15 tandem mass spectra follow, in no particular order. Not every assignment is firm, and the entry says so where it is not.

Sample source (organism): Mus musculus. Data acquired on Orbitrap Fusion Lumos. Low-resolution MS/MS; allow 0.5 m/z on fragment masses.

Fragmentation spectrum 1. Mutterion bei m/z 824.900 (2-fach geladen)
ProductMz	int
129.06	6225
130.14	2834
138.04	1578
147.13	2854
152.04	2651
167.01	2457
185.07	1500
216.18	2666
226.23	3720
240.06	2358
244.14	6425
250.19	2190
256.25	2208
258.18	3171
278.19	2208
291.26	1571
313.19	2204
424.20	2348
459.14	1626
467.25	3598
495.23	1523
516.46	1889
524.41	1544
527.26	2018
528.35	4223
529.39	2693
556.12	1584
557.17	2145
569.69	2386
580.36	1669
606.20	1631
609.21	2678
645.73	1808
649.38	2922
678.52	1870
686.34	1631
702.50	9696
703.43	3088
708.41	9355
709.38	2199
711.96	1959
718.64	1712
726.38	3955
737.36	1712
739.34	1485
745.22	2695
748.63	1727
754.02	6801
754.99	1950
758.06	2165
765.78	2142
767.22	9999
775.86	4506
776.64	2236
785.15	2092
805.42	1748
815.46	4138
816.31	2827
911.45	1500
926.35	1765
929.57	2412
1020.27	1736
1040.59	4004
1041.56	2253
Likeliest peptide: ERTEADLPKPTS(ph)PK - highly likely; else ERTEADLPKPT(ph)SPK - less likely
Positional isomers that this scan does not fully resolve.
Taxon: Mus musculus; Order taken from the database: E1-L7, P10-S12
Annotation, assuming the first: 129.06 is y1-H2O; 147.13 is y1; 226.23 is y2-H2O; 244.14 is y2; 258.18 is a2; 313.19 is y3-H3PO4; 495.23 is y4-NH3; 609.21 is y5; 737.36 is y6; 775.86 is prec-H3PO4++; 815.46 is b7; 1040.59 is b9; 1041.56 is b9 iso1

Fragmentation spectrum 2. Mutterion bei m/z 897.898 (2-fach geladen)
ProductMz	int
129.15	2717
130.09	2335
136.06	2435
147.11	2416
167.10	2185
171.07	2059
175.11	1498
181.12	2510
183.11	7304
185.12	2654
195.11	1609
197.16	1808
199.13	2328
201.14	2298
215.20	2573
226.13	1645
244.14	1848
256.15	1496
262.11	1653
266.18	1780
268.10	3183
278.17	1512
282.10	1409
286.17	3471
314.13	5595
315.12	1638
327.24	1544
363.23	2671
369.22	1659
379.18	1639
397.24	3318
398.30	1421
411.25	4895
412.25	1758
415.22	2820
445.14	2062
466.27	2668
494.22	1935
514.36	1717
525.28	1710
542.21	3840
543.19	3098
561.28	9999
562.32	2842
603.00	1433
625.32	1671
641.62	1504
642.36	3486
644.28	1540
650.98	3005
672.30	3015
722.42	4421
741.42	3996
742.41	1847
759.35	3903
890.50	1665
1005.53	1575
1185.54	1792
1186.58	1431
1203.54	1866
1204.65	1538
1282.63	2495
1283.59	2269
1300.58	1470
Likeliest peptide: (ac)-SALT(ph)PPTDMPTPTTDK - highly likely; else (ac)-SALTPPT(ph)DMPTPTTDK - less likely
Positional isomers that this scan does not fully resolve.
Taxon: Mus musculus; Order taken from the database: S1-A2, P6-T7, P10-T11, P12-T13
Annotation, assuming the first: 129.15 is y1-H2O; 147.11 is y1; 183.11 is b2-H2O; 201.14 is b2; 244.14 is y2-H2O; 262.11 is y2; 286.17 is a3; 314.13 is b3; 363.23 is y3; 397.24 is b4-H3PO4; 494.22 is b5-H3PO4; 561.28 is y5; 562.32 is y5 iso1; 644.28 is y6-H2O; 650.98 is y12++; 741.42 is y13++; 759.35 is y7; 890.50 is y8; 1005.53 is y9; 1185.54 is y11-H2O; 1186.58 is y11-H2O iso1; 1203.54 is y11; 1204.65 is y11 iso1; 1282.63 is y12-H2O; 1283.59 is y12-H2O iso1; 1300.58 is y12

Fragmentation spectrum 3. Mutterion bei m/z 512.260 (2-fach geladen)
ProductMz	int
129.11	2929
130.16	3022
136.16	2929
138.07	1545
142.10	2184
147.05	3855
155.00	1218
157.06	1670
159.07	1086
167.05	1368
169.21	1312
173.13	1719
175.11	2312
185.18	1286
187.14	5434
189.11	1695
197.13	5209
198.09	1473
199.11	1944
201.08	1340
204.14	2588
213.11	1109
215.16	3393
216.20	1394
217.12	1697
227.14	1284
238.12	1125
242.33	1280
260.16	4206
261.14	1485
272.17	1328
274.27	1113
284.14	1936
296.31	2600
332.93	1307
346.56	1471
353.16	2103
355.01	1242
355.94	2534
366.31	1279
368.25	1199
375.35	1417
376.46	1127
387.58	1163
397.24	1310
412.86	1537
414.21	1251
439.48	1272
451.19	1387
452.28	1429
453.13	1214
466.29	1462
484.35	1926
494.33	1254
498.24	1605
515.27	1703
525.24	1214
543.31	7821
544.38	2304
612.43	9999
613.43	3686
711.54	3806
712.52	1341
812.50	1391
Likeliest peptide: LTVPS(ph)ADLK - almost certain
Taxon: Mus musculus; Order taken from the database: L1-T2, V3-A6
Annotation: 129.11 is y1-H2O; 147.05 is y1; 187.14 is a2; 197.13 is b2-H2O; 215.16 is b2; 260.16 is y2; 296.31 is b3-H2O; 375.35 is y3; 515.27 is y5-H3PO4; 612.43 is y6-H3PO4; 711.54 is y7-H3PO4; 712.52 is y7-H3PO4 iso1; 812.50 is y8-H3PO4

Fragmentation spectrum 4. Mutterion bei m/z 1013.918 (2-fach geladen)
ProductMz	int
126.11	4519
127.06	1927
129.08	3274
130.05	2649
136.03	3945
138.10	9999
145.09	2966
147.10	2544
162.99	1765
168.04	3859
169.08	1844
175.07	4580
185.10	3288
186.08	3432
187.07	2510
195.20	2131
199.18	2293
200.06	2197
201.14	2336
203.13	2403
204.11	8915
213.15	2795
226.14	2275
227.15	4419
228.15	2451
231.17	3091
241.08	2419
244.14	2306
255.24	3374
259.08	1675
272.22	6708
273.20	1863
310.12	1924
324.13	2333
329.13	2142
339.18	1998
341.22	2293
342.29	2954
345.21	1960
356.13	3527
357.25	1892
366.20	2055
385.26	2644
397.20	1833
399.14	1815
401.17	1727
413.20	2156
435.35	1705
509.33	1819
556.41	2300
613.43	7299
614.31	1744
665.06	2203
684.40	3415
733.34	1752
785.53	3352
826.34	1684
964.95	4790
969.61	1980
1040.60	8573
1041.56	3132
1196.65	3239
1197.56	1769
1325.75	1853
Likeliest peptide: ETEEDEGVAS(ph)DTAPMLPR - highly likely; else ETEEDEGVASDT(ph)APMLPR - less likely
Positional isomers that this scan does not fully resolve.
Taxon: Mus musculus; Order taken from the database: E1-T2, E3-E6, G7-D11, P14-M15
Annotation, assuming the first: 175.07 is y1; 203.13 is a2; 213.15 is b2-H2O; 231.17 is b2; 255.24 is y2-NH3; 272.22 is y2; 342.29 is b3-H2O; 385.26 is y3; 613.43 is y5; 614.31 is y5 iso1; 684.40 is y6; 733.34 is b6; 785.53 is y7; 964.95 is prec-H3PO4++; 969.61 is y9-H3PO4; 1040.60 is y10-H3PO4; 1041.56 is y10-H3PO4 iso1; 1196.65 is y12-H3PO4; 1197.56 is y12-H3PO4 iso1; 1325.75 is y13-H3PO4

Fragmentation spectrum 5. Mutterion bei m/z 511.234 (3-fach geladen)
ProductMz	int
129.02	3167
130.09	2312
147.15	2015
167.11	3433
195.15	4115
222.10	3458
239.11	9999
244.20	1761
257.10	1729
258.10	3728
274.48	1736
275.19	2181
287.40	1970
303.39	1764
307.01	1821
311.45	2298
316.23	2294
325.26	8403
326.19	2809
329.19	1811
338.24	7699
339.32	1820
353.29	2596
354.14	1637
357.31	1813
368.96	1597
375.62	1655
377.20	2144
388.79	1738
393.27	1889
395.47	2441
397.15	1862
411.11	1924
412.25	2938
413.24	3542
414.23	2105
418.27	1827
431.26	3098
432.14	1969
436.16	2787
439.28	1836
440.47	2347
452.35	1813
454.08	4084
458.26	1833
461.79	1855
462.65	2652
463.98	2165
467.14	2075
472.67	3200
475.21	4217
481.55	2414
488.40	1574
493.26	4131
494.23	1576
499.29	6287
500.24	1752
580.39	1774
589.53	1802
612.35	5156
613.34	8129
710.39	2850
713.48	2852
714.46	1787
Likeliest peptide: THSAGTS(ph)PTISHQK - highly likely; else THSAGT(ph)SPTISHQK - less likely
Positional isomers that this scan does not fully resolve.
Taxon: Mus musculus; Order taken from the database: T1-H2, S3-G5, T6-P8
Annotation, assuming the first: 147.15 is y1; 239.11 is b2; 275.19 is y2; 412.25 is y3; 454.08 is b5; 499.29 is y4; 500.24 is y4 iso1; 580.39 is b12-H3PO4++; 612.35 is y5; 713.48 is y6

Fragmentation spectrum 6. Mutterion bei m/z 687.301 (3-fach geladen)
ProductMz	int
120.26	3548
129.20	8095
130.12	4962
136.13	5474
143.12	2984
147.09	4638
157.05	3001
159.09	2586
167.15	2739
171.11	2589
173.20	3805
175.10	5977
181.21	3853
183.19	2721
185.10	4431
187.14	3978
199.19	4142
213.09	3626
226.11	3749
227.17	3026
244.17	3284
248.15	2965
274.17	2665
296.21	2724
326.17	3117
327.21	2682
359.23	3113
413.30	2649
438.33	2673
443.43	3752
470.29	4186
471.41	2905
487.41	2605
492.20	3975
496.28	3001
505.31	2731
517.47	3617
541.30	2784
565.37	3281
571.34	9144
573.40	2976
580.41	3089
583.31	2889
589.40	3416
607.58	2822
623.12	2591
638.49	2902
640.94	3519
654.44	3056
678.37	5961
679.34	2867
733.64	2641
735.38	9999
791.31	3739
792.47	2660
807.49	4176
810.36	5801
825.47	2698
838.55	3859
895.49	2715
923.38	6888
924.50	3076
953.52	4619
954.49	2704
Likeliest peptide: STHSS(ph)TELLASMGSVDETK - about even; else STHS(ph)STELLASMGSVDETK - less likely; else S(ph)THSSTELLASMGSVDETK - less likely; else STHSST(ph)ELLASMGSVDETK - less likely
Positional isomers that this scan does not fully resolve.
Taxon: Mus musculus
Annotation, assuming the first: 129.20 is y1-H2O; 147.09 is y1; 171.11 is b2-H2O; 248.15 is y2; 296.21 is y5++; 326.17 is b3; 413.30 is b4 or b8-H3PO4++; 492.20 is y4; 505.31 is b10-H3PO4++; 573.40 is y5-H2O; 583.31 is b6-H3PO4; 678.37 is y6; 679.34 is y6 iso1; 735.38 is y7; 810.36 is b7; 825.47 is b8-H3PO4; 923.38 is b8; 924.50 is b8 iso1; 953.52 is y9; 954.49 is y9 iso1

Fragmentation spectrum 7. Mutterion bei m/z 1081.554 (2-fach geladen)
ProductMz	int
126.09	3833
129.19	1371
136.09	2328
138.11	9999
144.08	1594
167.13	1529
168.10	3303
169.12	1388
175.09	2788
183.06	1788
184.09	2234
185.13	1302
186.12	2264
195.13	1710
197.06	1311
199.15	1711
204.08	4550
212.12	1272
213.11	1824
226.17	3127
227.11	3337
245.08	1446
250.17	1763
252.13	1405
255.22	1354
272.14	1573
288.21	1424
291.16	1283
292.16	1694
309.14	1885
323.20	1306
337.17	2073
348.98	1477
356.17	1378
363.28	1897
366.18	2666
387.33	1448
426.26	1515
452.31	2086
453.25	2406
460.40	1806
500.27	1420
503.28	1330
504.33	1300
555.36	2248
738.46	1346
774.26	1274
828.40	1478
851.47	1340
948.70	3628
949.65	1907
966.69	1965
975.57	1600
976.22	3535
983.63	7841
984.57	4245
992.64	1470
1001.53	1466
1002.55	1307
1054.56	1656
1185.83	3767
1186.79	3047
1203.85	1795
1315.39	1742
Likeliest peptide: NPPGPISSEPAS(ph)PLHTIVIR - about even; else NPPGPISS(ph)EPASPLHTIVIR - less likely; else NPPGPIS(ph)SEPASPLHTIVIR - less likely
Positional isomers that this scan does not fully resolve.
Taxon: Mus musculus
Annotation, assuming the first: 175.09 is y1; 184.09 is a2; 195.13 is b2-NH3; 212.12 is b2; 288.21 is y2; 291.16 is b3-H2O; 292.16 is b3-NH3; 309.14 is b3; 366.18 is b4; 387.33 is y3; 500.27 is y4; 738.46 is y6; 851.47 is y7 or a9; 948.70 is y8; 949.65 is y8 iso1; 976.22 is y18++; 1185.83 is y11-H3PO4

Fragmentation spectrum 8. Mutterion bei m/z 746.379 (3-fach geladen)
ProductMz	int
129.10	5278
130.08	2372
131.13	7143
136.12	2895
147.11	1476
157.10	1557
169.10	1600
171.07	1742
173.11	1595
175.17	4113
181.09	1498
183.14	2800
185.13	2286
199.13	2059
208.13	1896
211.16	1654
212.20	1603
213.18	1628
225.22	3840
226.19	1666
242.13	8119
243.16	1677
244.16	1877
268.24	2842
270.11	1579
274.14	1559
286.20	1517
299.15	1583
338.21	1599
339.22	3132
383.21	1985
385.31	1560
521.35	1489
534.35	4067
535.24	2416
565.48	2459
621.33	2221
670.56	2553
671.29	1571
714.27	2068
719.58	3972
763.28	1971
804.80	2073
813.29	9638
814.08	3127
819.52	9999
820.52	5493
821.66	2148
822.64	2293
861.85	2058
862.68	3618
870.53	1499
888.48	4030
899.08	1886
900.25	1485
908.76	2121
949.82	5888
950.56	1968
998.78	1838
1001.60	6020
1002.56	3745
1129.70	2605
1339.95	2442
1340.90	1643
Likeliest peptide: LQTGDPTSPIKLS(ph)PTSPVYR - highly likely
Taxon: Mus musculus; Order taken from the database: L1-Q2, T3-D5, P6-T7, I10-S13, P14-T15, P17-V18
Annotation: 136.12 is immonium Y; 157.10 is y1-H2O; 175.17 is y1; 225.22 is b2-NH3; 242.13 is b2; 338.21 is y2; 383.21 is b4-NH3; 534.35 is y4; 565.48 is y10-H3PO4++; 621.33 is y5; 671.29 is y11++; 719.58 is y12++; 763.28 is y13++; 813.29 is y14++ or y15-H3PO4++; 819.52 is y7; 820.52 is y7 iso1; 861.85 is y15++; 870.53 is y16-H3PO4++; 888.48 is y8-H3PO4; 899.08 is y17-H3PO4++; 950.56 is b18++; 998.78 is y18++; 1001.60 is y9-H3PO4; 1002.56 is y9-H3PO4 iso1; 1129.70 is y10-H3PO4

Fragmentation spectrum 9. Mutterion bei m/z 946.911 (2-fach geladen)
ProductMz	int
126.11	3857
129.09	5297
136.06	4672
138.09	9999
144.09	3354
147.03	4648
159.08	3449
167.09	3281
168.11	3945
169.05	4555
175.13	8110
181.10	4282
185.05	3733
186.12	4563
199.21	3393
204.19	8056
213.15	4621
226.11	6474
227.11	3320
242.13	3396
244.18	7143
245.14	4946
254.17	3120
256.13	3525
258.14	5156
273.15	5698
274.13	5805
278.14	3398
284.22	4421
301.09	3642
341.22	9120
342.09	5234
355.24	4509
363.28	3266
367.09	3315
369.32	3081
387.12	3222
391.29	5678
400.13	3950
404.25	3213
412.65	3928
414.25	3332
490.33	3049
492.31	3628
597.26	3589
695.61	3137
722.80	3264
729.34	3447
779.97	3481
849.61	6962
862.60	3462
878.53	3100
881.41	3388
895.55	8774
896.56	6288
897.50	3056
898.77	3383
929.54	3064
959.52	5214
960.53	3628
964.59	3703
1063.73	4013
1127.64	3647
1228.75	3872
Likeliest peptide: unknown

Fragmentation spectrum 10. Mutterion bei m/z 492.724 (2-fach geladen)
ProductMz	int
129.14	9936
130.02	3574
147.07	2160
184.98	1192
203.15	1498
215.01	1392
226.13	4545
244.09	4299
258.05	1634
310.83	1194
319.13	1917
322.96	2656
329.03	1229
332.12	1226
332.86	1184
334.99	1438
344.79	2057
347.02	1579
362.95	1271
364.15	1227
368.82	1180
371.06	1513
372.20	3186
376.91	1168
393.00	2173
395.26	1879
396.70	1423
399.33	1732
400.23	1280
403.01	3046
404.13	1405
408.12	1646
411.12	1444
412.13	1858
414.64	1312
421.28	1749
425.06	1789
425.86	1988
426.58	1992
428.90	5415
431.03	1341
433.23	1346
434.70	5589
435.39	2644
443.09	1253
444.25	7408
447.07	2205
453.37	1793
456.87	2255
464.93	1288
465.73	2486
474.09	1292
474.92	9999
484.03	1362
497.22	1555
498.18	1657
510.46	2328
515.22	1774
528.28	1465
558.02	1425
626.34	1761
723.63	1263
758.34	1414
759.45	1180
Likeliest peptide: KDDKSS(ph)PK - highly likely; else KDDKS(ph)SPK - less likely
Positional isomers that this scan does not fully resolve.
Taxon: Mus musculus; Order taken from the database: S6-P7
Annotation, assuming the first: 129.14 is y1-H2O; 147.07 is y1; 226.13 is b2-H2O or y2-H2O; 244.09 is y2 or b2; 411.12 is y3; 428.90 is y7++; 498.18 is y4; 528.28 is y5-H3PO4; 626.34 is y5; 758.34 is y7-H3PO4

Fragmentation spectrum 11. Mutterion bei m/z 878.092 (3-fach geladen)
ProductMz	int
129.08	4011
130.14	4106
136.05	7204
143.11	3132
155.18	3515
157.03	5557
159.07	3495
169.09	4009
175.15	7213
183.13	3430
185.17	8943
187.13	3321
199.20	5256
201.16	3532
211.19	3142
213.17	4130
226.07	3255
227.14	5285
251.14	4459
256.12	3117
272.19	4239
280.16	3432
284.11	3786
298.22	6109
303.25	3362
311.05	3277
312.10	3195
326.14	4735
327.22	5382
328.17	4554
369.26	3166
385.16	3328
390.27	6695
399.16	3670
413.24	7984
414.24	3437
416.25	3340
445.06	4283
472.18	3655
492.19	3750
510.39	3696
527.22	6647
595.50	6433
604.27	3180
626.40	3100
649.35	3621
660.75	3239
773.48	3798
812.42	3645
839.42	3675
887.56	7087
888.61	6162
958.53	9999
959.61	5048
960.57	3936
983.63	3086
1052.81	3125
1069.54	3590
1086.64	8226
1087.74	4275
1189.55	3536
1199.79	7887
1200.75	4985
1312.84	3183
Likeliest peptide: SPLDPMTS(ph)PGSGLILQANFVHSQR - more likely than not; else SPLDPMTSPGS(ph)GLILQANFVHSQR - less likely; else SPLDPMT(ph)SPGSGLILQANFVHSQR - less likely
Positional isomers that this scan does not fully resolve.
Taxon: Mus musculus
Annotation, assuming the first: 175.15 is y1; 185.17 is b2; 298.22 is b3; 303.25 is y2; 390.27 is y3; 413.24 is b4; 510.39 is b5; 527.22 is y4; 604.27 is b12++; 626.40 is y5; 660.75 is b13++; 773.48 is y6; 887.56 is y7; 958.53 is y8; 959.61 is y8 iso1; 1086.64 is y9; 1087.74 is y9 iso1; 1199.79 is y10; 1200.75 is y10 iso1; 1312.84 is y11

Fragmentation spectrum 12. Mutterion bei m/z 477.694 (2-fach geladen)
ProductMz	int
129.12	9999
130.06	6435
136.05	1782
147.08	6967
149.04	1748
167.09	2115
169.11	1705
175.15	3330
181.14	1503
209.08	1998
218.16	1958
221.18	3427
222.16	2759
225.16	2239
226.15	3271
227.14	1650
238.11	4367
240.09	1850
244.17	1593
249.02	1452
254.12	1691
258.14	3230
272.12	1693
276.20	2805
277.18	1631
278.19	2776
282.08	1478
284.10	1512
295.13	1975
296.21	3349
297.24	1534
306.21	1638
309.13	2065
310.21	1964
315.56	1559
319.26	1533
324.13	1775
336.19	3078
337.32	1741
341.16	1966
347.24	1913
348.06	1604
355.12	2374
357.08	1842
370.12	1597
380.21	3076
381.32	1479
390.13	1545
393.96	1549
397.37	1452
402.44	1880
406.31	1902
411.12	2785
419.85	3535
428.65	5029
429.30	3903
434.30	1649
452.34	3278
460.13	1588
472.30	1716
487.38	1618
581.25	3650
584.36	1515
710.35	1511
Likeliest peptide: TSS(ph)PPEEK - about even; else TS(ph)SPPEEK - less likely; else T(ph)SSPPEEK - less likely
Positional isomers that this scan does not fully resolve.
Annotation, assuming the first: 129.12 is y1-H2O; 147.08 is y1; 258.14 is b3-H3PO4; 276.20 is y2; 355.12 is b4-H3PO4; 428.65 is prec-H3PO4++; 452.34 is b5-H3PO4; 581.25 is b6-H3PO4; 710.35 is b7-H3PO4

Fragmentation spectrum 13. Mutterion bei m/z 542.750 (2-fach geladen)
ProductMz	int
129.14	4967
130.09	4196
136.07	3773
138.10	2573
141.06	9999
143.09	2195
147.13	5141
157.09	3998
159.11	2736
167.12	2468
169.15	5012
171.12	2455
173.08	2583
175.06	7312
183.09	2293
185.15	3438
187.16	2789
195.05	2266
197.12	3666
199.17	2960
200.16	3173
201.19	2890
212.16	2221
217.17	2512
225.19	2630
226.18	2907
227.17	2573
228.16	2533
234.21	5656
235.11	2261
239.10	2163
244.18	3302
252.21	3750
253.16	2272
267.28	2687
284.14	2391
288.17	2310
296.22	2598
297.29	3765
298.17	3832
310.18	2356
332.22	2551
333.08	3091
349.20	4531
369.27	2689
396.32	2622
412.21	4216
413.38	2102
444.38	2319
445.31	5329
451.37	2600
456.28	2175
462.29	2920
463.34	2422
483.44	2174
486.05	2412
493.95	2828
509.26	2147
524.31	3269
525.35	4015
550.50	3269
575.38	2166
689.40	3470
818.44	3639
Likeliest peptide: S(ph)VENLLDSK - almost certain
Taxon: Mus musculus; Order taken from the database: S1-V2
Annotation: 129.14 is y1-H2O; 147.13 is y1; 169.15 is b2-H3PO4; 217.17 is y2-NH3; 234.21 is y2; 239.10 is a2; 288.17 is y5++; 298.17 is b3-H3PO4; 349.20 is y3; 412.21 is b4-H3PO4; 462.29 is y4; 493.95 is prec-H3PO4++; 525.35 is b5-H3PO4; 575.38 is y5; 689.40 is y6; 818.44 is y7

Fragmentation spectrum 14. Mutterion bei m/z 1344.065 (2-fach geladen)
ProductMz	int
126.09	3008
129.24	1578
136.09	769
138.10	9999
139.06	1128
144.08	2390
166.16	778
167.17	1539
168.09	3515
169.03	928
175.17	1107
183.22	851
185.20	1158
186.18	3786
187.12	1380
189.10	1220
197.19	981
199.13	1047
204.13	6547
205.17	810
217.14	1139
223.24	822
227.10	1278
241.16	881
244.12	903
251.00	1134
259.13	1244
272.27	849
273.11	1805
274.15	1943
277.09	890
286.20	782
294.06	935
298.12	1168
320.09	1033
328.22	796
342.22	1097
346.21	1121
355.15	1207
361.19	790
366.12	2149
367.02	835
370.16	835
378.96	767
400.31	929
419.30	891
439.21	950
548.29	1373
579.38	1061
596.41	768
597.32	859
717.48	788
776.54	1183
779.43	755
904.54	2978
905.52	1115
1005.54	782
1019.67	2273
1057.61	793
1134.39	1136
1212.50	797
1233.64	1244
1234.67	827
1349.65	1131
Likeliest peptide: no confident match

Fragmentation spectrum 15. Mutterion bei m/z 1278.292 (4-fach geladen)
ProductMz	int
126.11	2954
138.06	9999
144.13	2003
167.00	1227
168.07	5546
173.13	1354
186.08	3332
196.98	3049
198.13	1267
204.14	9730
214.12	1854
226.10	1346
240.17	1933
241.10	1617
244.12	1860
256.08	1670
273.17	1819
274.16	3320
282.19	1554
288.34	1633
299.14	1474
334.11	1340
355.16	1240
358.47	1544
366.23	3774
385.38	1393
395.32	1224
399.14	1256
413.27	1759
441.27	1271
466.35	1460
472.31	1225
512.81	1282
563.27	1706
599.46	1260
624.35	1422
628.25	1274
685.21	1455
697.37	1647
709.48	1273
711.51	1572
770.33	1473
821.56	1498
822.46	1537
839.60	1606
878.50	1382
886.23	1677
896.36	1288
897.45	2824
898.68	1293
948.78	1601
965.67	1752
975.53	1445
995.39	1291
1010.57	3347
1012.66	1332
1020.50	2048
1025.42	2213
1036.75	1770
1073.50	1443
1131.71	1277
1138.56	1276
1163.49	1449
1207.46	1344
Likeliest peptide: none found